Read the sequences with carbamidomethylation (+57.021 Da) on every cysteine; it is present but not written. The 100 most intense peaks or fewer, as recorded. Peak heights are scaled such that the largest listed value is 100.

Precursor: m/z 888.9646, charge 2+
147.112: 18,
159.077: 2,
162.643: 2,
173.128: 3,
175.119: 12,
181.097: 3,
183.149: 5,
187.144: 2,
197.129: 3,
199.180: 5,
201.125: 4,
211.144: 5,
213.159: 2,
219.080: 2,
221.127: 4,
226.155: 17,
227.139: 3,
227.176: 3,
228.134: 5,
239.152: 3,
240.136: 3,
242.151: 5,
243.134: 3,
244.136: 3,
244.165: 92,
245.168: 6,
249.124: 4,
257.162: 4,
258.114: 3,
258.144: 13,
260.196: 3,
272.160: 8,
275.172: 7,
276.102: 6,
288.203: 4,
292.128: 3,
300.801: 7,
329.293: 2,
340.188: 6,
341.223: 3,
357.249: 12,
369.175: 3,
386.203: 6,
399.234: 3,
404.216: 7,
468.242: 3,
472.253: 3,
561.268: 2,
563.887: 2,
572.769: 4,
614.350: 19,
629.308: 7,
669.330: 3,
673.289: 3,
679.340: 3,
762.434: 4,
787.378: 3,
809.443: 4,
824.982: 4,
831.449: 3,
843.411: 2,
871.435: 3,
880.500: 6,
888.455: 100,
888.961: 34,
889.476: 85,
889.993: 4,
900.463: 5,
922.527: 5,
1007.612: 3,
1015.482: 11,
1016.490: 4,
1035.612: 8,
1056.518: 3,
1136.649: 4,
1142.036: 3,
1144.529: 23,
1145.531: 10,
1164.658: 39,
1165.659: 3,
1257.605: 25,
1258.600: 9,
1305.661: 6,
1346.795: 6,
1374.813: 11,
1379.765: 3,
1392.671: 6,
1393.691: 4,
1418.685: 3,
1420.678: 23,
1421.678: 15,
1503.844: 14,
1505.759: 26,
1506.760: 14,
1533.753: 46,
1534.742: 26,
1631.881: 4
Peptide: DSLRPSMIDELYLPK - 0.99
Modified residues: none
Elemental formula: C79H129N19O25S
Monoisotopic mass: 1775.9128 Da
Precursor error: +1.1 ppm
Explained intensity: 46%
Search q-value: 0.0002
Stretches of unproven order: S2-R4, P5-M7
Assignments:
* 147.112 = y1
* 173.128 = int(SL-CO)
* 183.149 = int(LP-CO)
* 201.125 = int(SL)
* 211.144 = int(LP)
* 219.080 = int(SM)
* 226.155 = y2-H2O
* 227.139 = y2-NH3
* 244.165 = y2
* 245.168 = y2 13C
* 357.249 = y3
* 472.253 = b4
* 572.769 = b10++
* 629.308 = b11++
* 673.289 = int(PSMIDE)
* 762.434 = y6
* 787.378 = b7
* 831.449 = y14++
* 888.961 = parent++
* 900.463 = b8
* 1015.482 = b9
* 1016.490 = b9 13C
* 1144.529 = b10
* 1145.531 = b10 13C
* 1257.605 = b11
* 1258.600 = b11 13C
* 1305.661 = y11
* 1420.678 = b12
* 1421.678 = b12 13C
* 1505.759 = a13
* 1506.760 = a13 13C
* 1533.753 = b13
Probably co-isolated: EIRPALELLEPIEQK/2 at m/z 889.51, with b2 243.134, y2 275.172, b3 399.234, y3 404.216, y5 614.350, b9 1035.612, b10 1164.658, b13 1503.844

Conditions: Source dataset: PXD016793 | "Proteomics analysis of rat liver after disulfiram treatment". The sample material stems from Rattus norvegicus. Sample conditions: strain: Sprague-Dawley; material: liver; treatment: none (standard diet alone); dose: 0 mg/kg body weight; medium: standard diet; time: 12 weeks. Protease for the digest: trypsin. Mass spectrometer Q Exactive, fragmentation HCD.